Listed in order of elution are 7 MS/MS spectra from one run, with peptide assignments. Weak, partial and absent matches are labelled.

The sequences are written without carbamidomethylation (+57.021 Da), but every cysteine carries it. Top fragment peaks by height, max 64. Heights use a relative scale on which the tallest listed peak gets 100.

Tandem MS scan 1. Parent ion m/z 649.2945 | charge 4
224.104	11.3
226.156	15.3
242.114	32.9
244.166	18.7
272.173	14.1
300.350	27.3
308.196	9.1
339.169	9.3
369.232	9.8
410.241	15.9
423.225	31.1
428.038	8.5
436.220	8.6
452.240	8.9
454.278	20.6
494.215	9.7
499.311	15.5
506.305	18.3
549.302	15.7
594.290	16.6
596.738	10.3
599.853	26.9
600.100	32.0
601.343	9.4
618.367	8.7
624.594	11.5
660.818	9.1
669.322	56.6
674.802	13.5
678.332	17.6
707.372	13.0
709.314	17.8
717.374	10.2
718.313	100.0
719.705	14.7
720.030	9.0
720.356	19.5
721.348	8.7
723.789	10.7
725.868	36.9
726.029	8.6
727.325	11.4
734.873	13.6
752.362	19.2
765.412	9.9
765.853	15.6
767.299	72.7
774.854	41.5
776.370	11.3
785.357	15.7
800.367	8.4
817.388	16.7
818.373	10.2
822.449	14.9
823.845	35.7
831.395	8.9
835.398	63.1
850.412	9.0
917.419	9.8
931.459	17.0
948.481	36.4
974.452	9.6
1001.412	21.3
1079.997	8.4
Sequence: GPSPPLN[Deamidated]GNILSCSPDRRS[Phospho]PS[Phospho]PK [tentative]; GPSPPLNGN[Deamidated]ILSCSPDRRS[Phospho]PS[Phospho]PK [tentative]
Fragment annotation, taking the likeliest candidate:
224.104	11.3 b3-H2O
226.156	15.3 y2-H2O
242.114	32.9 b3
244.166	18.7 y2
272.173	14.1 ?
300.350	27.3 ?
308.196	9.1 int PPL
339.169	9.3 b4
369.232	9.8 ?
410.241	15.9 y4-H3PO4
423.225	31.1 int PPLN[Deamidated]
428.038	8.5 ?
436.220	8.6 b5
452.240	8.9 ?
454.278	20.6 ?
494.215	9.7 y7++
499.311	15.5 ?
506.305	18.3 ?
549.302	15.7 b6
594.290	16.6 int PPLN[Deamidated]GN
596.738	10.3 ?
599.853	26.9 ?
600.100	32.0 ?
601.343	9.4 ?
618.367	8.7 ?
624.594	11.5 ?
660.818	9.1 ?
669.322	56.6 ?
674.802	13.5 y11-H3PO4++
678.332	17.6 ?
707.372	13.0 ?
709.314	17.8 ?
717.374	10.2 ?
718.313	100.0 y12-H3PO4++
719.705	14.7 ?
720.030	9.0 ?
720.356	19.5 ?
721.348	8.7 b8
723.789	10.7 y11++
725.868	36.9 ?
726.029	8.6 ?
727.325	11.4 ?
734.873	13.6 ?
752.362	19.2 ?
765.412	9.9 ?
765.853	15.6 ?
767.299	72.7 y12++
774.854	41.5 y13-H3PO4++
776.370	11.3 ?
785.357	15.7 ?
800.367	8.4 ?
817.388	16.7 b9-H2O
818.373	10.2 b9-NH3
822.449	14.9 ?
823.845	35.7 y13++
831.395	8.9 y14-H3PO4++
835.398	63.1 b9
850.412	9.0 ?
917.419	9.8 ?
931.459	17.0 b10-NH3
948.481	36.4 b10
974.452	9.6 y17-H3PO4++
1001.412	21.3 ?
1079.997	8.4 ?

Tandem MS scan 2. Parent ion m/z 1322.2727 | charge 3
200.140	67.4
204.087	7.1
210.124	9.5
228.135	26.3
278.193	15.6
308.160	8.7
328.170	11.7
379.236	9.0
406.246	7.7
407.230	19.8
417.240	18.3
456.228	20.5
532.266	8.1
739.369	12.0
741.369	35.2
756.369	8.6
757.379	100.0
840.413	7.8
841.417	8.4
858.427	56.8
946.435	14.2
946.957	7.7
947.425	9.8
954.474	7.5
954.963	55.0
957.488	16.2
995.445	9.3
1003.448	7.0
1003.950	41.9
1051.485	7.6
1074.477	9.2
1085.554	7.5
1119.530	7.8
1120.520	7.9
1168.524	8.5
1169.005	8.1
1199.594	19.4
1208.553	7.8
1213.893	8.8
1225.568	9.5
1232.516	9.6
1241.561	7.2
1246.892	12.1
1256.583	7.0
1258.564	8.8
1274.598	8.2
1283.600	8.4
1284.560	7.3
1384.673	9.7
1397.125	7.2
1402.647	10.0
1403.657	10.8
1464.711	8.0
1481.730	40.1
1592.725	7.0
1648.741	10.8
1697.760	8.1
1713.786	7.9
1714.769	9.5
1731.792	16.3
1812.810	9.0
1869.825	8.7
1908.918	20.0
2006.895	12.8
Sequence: QVPVM[Oxidation]QGTGMQGASIQGGSQPGGFS[Phospho]PGQNQVTPQDHEK[Label:2H(4)] [tentative]; QVPVMQGTGM[Oxidation]QGASIQGGSQPGGFS[Phospho]PGQNQVTPQDHEK[Label:2H(4)] [doubtful]
Fragment annotation, taking the likeliest candidate:
200.140	67.4 a2
204.087	7.1 ?
210.124	9.5 b2-H2O
228.135	26.3 b2
278.193	15.6 ?
308.160	8.7 b3-NH3
328.170	11.7 ?
379.236	9.0 ?
406.246	7.7 b4-H2O
407.230	19.8 b4-NH3
417.240	18.3 y3
456.228	20.5 ?
532.266	8.1 y4
739.369	12.0 y6-H2O
741.369	35.2 y13++
756.369	8.6 b7
757.379	100.0 y6
840.413	7.8 y7-H2O
841.417	8.4 y7-H2O iso1
858.427	56.8 y7
946.435	14.2 ?
946.957	7.7 ?
947.425	9.8 ?
954.474	7.5 ?
954.963	55.0 y18-H3PO4++
957.488	16.2 y8
995.445	9.3 y18-NH3++
1003.448	7.0 ?
1003.950	41.9 y18++
1051.485	7.6 ?
1074.477	9.2 ?
1085.554	7.5 y9
1119.530	7.8 y22-H3PO4++
1120.520	7.9 ?
1168.524	8.5 y22++
1169.005	8.1 ?
1199.594	19.4 y10
1208.553	7.8 ?
1213.893	8.8 ?
1225.568	9.5 ?
1232.516	9.6 ?
1241.561	7.2 ?
1246.892	12.1 ?
1256.583	7.0 ?
1258.564	8.8 ?
1274.598	8.2 ?
1283.600	8.4 b13-H2O
1284.560	7.3 ?
1384.673	9.7 y12
1397.125	7.2 ?
1402.647	10.0 ?
1403.657	10.8 ?
1464.711	8.0 y13-NH3
1481.730	40.1 y13
1592.725	7.0 ?
1648.741	10.8 y14
1697.760	8.1 y33++
1713.786	7.9 ?
1714.769	9.5 ?
1731.792	16.3 ?
1812.810	9.0 ?
1869.825	8.7 ?
1908.918	20.0 y18-H3PO4
2006.895	12.8 y18

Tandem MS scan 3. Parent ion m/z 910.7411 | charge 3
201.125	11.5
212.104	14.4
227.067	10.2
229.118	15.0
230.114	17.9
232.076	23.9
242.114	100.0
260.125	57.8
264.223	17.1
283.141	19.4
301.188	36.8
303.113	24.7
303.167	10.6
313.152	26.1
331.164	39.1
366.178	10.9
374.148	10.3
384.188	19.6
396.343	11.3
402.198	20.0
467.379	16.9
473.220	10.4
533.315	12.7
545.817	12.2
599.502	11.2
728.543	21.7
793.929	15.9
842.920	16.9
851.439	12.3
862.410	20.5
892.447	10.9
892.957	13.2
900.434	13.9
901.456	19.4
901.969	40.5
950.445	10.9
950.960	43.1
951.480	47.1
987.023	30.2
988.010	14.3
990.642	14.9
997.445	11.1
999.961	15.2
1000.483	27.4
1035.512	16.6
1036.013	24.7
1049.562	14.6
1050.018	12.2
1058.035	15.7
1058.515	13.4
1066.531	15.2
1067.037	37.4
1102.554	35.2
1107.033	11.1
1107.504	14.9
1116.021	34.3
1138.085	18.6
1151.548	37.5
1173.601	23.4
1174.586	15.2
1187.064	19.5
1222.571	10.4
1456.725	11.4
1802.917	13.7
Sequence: TSAAACAVTDLS[Phospho]DDS[Phospho]DFDEK[Label:2H(4)]AK[Label:2H(4)]LK[Label:2H(4)] [confident]
Fragment annotation:
201.125	11.5 int VT
212.104	14.4 int SAA-H2O
227.067	10.2 ?
229.118	15.0 int DL
230.114	17.9 int SAA
232.076	23.9 int AC
242.114	100.0 b3-H2O
260.125	57.8 b3
264.223	17.1 y2
283.141	19.4 ?
301.188	36.8 ?
303.113	24.7 int AAC
303.167	10.6 a4
313.152	26.1 b4-H2O
331.164	39.1 b4
366.178	10.9 ?
374.148	10.3 int AAAC
384.188	19.6 b5-H2O
396.343	11.3 y3
402.198	20.0 b5
467.379	16.9 y4
473.220	10.4 ?
533.315	12.7 ?
545.817	12.2 ?
599.502	11.2 y5
728.543	21.7 y6
793.929	15.9 ?
842.920	16.9 y14-H3PO4++
851.439	12.3 ?
862.410	20.5 ?
892.447	10.9 ?
892.957	13.2 ?
900.434	13.9 y15-H3PO4++
901.456	19.4 ?
901.969	40.5 ?
950.445	10.9 ?
950.960	43.1 y16-H3PO4++
951.480	47.1 ?
987.023	30.2 ?
988.010	14.3 ?
990.642	14.9 y8
997.445	11.1 ?
999.961	15.2 ?
1000.483	27.4 y17-H3PO4++
1035.512	16.6 ?
1036.013	24.7 y18-H3PO4++
1049.562	14.6 ?
1050.018	12.2 ?
1058.035	15.7 ?
1058.515	13.4 ?
1066.531	15.2 ?
1067.037	37.4 ?
1102.554	35.2 ?
1107.033	11.1 ?
1107.504	14.9 ?
1116.021	34.3 y19-H3PO4++
1138.085	18.6 ?
1151.548	37.5 y20-H3PO4++
1173.601	23.4 ?
1174.586	15.2 ?
1187.064	19.5 y21-H3PO4++
1222.571	10.4 y22-H3PO4++
1456.725	11.4 ?
1802.917	13.7 ?

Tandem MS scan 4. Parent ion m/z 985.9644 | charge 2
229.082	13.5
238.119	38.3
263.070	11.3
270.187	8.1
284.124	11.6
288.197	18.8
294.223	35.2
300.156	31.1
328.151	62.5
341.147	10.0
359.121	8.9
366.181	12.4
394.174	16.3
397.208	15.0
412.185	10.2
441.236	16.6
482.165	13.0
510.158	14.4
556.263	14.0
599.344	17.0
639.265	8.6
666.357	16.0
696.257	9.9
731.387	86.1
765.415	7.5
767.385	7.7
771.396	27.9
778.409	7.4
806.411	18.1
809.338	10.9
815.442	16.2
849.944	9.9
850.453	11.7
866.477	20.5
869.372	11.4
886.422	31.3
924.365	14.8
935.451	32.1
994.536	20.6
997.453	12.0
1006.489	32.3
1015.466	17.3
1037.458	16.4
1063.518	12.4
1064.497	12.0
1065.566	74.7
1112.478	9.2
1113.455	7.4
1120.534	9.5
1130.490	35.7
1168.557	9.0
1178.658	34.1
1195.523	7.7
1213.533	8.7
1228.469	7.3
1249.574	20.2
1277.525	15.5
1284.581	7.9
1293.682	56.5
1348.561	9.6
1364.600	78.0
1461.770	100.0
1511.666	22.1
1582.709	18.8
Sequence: SSS[Phospho]PAPADIAQTVQEDLR[Label:13C(6)] [fairly confident]; S[Phospho]SSPAPADIAQTVQEDLR[Label:13C(6)] [doubtful]
Fragment annotation, taking the likeliest candidate:
229.082	13.5 ?
238.119	38.3 ?
263.070	11.3 ?
270.187	8.1 ?
284.124	11.6 int PAD
288.197	18.8 ?
294.223	35.2 y2
300.156	31.1 int ADI
328.151	62.5 ?
341.147	10.0 b4-H3PO4
359.121	8.9 ?
366.181	12.4 ?
394.174	16.3 ?
397.208	15.0 int PADI
412.185	10.2 b5-H3PO4
441.236	16.6 ?
482.165	13.0 a5
510.158	14.4 b5
556.263	14.0 ?
599.344	17.0 ?
639.265	8.6 ?
666.357	16.0 y5
696.257	9.9 ?
731.387	86.1 y13++
765.415	7.5 y6
767.385	7.7 ?
771.396	27.9 ?
778.409	7.4 ?
806.411	18.1 y15-H2O++
809.338	10.9 ?
815.442	16.2 y15++
849.944	9.9 y16-H3PO4++
850.453	11.7 y16-H3PO4++ iso1
866.477	20.5 y7
869.372	11.4 ?
886.422	31.3 ?
924.365	14.8 ?
935.451	32.1 ?
994.536	20.6 y8
997.453	12.0 ?
1006.489	32.3 ?
1015.466	17.3 ?
1037.458	16.4 ?
1063.518	12.4 ?
1064.497	12.0 ?
1065.566	74.7 y9
1112.478	9.2 ?
1113.455	7.4 ?
1120.534	9.5 ?
1130.490	35.7 ?
1168.557	9.0 ?
1178.658	34.1 y10
1195.523	7.7 ?
1213.533	8.7 ?
1228.469	7.3 ?
1249.574	20.2 ?
1277.525	15.5 ?
1284.581	7.9 ?
1293.682	56.5 y11
1348.561	9.6 ?
1364.600	78.0 ?
1461.770	100.0 y13
1511.666	22.1 ?
1582.709	18.8 ?

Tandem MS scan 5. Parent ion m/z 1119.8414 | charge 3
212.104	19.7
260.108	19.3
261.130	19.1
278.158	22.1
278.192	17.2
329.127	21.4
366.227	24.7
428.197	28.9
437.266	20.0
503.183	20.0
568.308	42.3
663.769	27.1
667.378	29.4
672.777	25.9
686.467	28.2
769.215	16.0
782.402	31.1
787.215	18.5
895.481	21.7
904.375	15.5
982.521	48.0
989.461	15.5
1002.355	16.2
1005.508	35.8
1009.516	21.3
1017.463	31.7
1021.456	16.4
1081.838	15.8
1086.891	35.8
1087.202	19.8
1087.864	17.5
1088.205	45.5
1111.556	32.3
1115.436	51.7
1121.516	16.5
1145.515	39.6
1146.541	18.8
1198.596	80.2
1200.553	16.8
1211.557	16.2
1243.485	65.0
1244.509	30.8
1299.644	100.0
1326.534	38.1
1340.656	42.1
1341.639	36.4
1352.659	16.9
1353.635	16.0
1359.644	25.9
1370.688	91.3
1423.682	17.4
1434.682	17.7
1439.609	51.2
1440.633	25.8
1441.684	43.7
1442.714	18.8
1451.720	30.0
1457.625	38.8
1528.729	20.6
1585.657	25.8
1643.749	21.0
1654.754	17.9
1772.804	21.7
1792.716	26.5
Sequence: DR[Label:13C(6)]PSES[Phospho]DELQTIQEDSAATSESLDVMASQK[Label:2H(4)] [tentative]; DR[Label:13C(6)]PS[Phospho]ESDELQTIQEDSAATSESLDVMASQK[Label:2H(4)] [tentative]
Fragment annotation, taking the likeliest candidate:
212.104	19.7 ?
260.108	19.3 ?
261.130	19.1 b2-NH3
278.158	22.1 b2
278.192	17.2 ?
329.127	21.4 ?
366.227	24.7 y3
428.197	28.9 ?
437.266	20.0 y4
503.183	20.0 ?
568.308	42.3 y5
663.769	27.1 b11-H2O++
667.378	29.4 y6
672.777	25.9 b11++
686.467	28.2 ?
769.215	16.0 ?
782.402	31.1 y7
787.215	18.5 ?
895.481	21.7 y8
904.375	15.5 b8-H3PO4
982.521	48.0 y9
989.461	15.5 ?
1002.355	16.2 b8
1005.508	35.8 ?
1009.516	21.3 ?
1017.463	31.7 b9-H3PO4
1021.456	16.4 ?
1081.838	15.8 ?
1086.891	35.8 ?
1087.202	19.8 ?
1087.864	17.5 ?
1088.205	45.5 ?
1111.556	32.3 y10
1115.436	51.7 b9
1121.516	16.5 ?
1145.515	39.6 b10-H3PO4
1146.541	18.8 ?
1198.596	80.2 y11
1200.553	16.8 ?
1211.557	16.2 ?
1243.485	65.0 b10
1244.509	30.8 ?
1299.644	100.0 y12
1326.534	38.1 b11-H2O
1340.656	42.1 ?
1341.639	36.4 ?
1352.659	16.9 y13-H2O
1353.635	16.0 y13-NH3
1359.644	25.9 b12-H3PO4
1370.688	91.3 y13
1423.682	17.4 y14-H2O
1434.682	17.7 ?
1439.609	51.2 b12-H2O
1440.633	25.8 ?
1441.684	43.7 ?
1442.714	18.8 ?
1451.720	30.0 ?
1457.625	38.8 b12
1528.729	20.6 y15
1585.657	25.8 b13
1643.749	21.0 y16
1654.754	17.9 ?
1772.804	21.7 y17
1792.716	26.5 ?

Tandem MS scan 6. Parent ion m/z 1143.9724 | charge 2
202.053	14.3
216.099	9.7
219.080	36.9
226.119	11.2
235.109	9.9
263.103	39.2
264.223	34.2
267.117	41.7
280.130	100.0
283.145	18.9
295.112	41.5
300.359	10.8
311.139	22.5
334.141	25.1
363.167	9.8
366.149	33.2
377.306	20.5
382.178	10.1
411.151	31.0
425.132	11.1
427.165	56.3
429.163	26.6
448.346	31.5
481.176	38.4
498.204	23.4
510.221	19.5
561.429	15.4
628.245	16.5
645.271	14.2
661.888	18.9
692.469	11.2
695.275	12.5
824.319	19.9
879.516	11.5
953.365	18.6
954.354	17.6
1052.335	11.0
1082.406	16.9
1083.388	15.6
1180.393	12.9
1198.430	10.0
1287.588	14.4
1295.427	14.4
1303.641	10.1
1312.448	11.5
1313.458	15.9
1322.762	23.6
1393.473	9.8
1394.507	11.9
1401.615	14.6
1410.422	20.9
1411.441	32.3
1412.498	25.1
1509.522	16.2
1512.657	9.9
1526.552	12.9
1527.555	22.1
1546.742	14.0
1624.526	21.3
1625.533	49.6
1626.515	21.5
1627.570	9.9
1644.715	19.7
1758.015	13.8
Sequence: QSETVDQNS[Phospho]DS[Phospho]DEMLAILK[Label:2H(4)] [fairly confident]
Fragment annotation:
202.053	14.3 ?
216.099	9.7 b2
219.080	36.9 ?
226.119	11.2 ?
235.109	9.9 ?
263.103	39.2 ?
264.223	34.2 y2
267.117	41.7 ?
280.130	100.0 ?
283.145	18.9 ?
295.112	41.5 ?
300.359	10.8 ?
311.139	22.5 ?
334.141	25.1 ?
363.167	9.8 ?
366.149	33.2 ?
377.306	20.5 y3
382.178	10.1 ?
411.151	31.0 ?
425.132	11.1 ?
427.165	56.3 ?
429.163	26.6 b4-NH3
448.346	31.5 y4
481.176	38.4 ?
498.204	23.4 ?
510.221	19.5 ?
561.429	15.4 y5
628.245	16.5 ?
645.271	14.2 ?
661.888	18.9 ?
692.469	11.2 y6
695.275	12.5 ?
824.319	19.9 ?
879.516	11.5 ?
953.365	18.6 ?
954.354	17.6 ?
1052.335	11.0 ?
1082.406	16.9 ?
1083.388	15.6 ?
1180.393	12.9 ?
1198.430	10.0 ?
1287.588	14.4 y11-H3PO4
1295.427	14.4 ?
1303.641	10.1 ?
1312.448	11.5 ?
1313.458	15.9 ?
1322.762	23.6 ?
1393.473	9.8 ?
1394.507	11.9 ?
1401.615	14.6 ?
1410.422	20.9 ?
1411.441	32.3 ?
1412.498	25.1 ?
1509.522	16.2 ?
1512.657	9.9 ?
1526.552	12.9 ?
1527.555	22.1 ?
1546.742	14.0 ?
1624.526	21.3 ?
1625.533	49.6 ?
1626.515	21.5 ?
1627.570	9.9 ?
1644.715	19.7 y14-H3PO4
1758.015	13.8 ?

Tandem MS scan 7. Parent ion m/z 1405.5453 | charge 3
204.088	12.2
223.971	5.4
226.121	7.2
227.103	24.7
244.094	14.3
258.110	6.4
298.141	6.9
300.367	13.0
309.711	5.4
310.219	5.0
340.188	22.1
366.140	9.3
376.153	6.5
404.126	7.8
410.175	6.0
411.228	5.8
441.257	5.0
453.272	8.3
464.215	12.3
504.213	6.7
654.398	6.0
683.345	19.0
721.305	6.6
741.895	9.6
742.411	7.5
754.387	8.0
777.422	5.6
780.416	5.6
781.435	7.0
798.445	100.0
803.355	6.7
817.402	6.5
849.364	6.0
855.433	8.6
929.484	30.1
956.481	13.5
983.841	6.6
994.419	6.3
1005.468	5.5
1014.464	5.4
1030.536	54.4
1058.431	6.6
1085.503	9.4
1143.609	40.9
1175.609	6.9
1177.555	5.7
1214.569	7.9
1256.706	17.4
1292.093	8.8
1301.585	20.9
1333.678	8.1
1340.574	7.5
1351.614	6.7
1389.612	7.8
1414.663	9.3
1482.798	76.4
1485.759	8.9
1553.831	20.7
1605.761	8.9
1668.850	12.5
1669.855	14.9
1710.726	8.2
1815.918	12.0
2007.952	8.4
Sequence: DQCCS[Phospho]GK[Label:2H(4)]GDM[Oxidation]S[Phospho]DEDDENEFFDAPEIITMPENLGHK[Label:2H(4)] [fairly confident]
Fragment annotation:
204.088	12.2 ?
223.971	5.4 ?
226.121	7.2 ?
227.103	24.7 int PE
244.094	14.3 b2
258.110	6.4 ?
298.141	6.9 int APE
300.367	13.0 ?
309.711	5.4 ?
310.219	5.0 ?
340.188	22.1 int PEI
366.140	9.3 ?
376.153	6.5 ?
404.126	7.8 b3
410.175	6.0 int FFD
411.228	5.8 int APEI
441.257	5.0 ?
453.272	8.3 int PEII
464.215	12.3 ?
504.213	6.7 ?
654.398	6.0 ?
683.345	19.0 ?
721.305	6.6 ?
741.895	9.6 y13++
742.411	7.5 ?
754.387	8.0 ?
777.422	5.6 y14++
780.416	5.6 ?
781.435	7.0 ?
798.445	100.0 y7
803.355	6.7 ?
817.402	6.5 ?
849.364	6.0 ?
855.433	8.6 ?
929.484	30.1 y8
956.481	13.5 ?
983.841	6.6 ?
994.419	6.3 ?
1005.468	5.5 ?
1014.464	5.4 ?
1030.536	54.4 y9
1058.431	6.6 ?
1085.503	9.4 ?
1143.609	40.9 y10
1175.609	6.9 ?
1177.555	5.7 ?
1214.569	7.9 ?
1256.706	17.4 y11
1292.093	8.8 ?
1301.585	20.9 ?
1333.678	8.1 ?
1340.574	7.5 ?
1351.614	6.7 ?
1389.612	7.8 ?
1414.663	9.3 ?
1482.798	76.4 y13
1485.759	8.9 ?
1553.831	20.7 y14
1605.761	8.9 ?
1668.850	12.5 y15
1669.855	14.9 y15 iso1
1710.726	8.2 ?
1815.918	12.0 y16
2007.952	8.4 ?

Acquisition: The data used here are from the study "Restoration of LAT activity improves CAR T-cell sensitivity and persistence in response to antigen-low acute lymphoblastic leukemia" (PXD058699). Source species: Homo sapiens. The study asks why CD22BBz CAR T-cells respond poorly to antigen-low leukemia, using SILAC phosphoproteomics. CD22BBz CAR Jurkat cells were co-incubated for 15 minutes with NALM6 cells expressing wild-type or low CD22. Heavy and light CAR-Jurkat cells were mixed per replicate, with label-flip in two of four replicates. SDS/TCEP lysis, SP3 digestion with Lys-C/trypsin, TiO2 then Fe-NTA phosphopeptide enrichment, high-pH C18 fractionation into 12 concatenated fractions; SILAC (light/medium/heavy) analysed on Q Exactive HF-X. Digestion: trypsin. Instrument: Q Exactive HF-X (fragmentation by HCD).